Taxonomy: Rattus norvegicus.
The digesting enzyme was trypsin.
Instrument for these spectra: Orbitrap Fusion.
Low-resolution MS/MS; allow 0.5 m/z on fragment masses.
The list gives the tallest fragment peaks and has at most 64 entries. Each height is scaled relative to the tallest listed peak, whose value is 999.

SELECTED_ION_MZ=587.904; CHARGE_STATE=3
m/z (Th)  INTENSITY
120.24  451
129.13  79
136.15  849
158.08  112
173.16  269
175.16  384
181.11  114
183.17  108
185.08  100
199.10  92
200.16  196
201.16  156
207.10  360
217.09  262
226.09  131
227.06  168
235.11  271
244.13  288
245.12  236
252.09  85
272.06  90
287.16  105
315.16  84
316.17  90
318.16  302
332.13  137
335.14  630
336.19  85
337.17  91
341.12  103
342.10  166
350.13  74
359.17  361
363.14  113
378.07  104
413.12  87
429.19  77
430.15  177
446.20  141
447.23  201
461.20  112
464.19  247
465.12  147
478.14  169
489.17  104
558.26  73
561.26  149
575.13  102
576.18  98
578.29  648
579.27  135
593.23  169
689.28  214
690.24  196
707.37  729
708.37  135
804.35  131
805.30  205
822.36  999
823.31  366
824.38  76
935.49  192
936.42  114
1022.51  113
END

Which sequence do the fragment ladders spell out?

For the precursor at m/z 587.904 in charge state 3+, the neutral mass is 1760.690 Da.

y series, C-terminal end first, starting from the mass of water plus a proton (19.018):
y1 175.16: +156.14 = R
y2 335.14: +159.98 = C(+57.02)
y3 464.19: +129.05 = E
y4 578.29: +114.10 = N
y5 707.37: +129.08 = E
y6 822.36: +114.99 = D
y7 935.49: +113.13 = L/I
y8 1022.51: +87.02 = S
Remainder from the last y ion to MH+: 739.19 = a gap that this step does not resolve

b ladder, read from the N-terminal end, beginning with a proton (1.007):
b2 235.11: +234.10 = a gap (could be A + Y, or F + S, or H + P, or M(+15.99) + S, in either order)
b3 363.14: +128.03 = K/Q
b4 478.14: +115.00 = D
b5 593.23: +115.09 = D

The complement of y 1022.51 lies 146.96 from b 593.23: F

Partial sequence: <234.10>(K/Q)DDFSLDENEC(+57.02)R. Leu and Ile weigh the same, so both are written L.

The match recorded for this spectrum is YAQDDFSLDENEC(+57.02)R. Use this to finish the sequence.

YA accounts for the 234.10 gap (calc. 234.100).
Total: 1760.695 Da calculated, 1760.690 Da from the precursor.

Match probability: 0.99
What each peak is:
mz,ion
175.16,y1 +R
335.14,y2 +C(+57.02)
464.19,y3 +E
578.29,y4 +N
707.37,y5 +E
822.36,y6 +D
935.49,y7 +L
1022.51,y8 +S
235.11,b2 +YA
363.14,b3 +Q
478.14,b4 +D
593.23,b5 +D
318.16,y2-NH3
446.20,y3-H2O
447.23,y3-NH3
561.26,y4-NH3
689.28,y5-H2O
804.35,y6-H2O
805.30,y6-NH3
217.09,b2-H2O
461.20,b4-NH3
207.10,a2
120.24,immonium F
136.15,immonium Y
579.27,y4 M+1
708.37,y5 M+1
823.31,y6 M+1
936.42,y7 M+1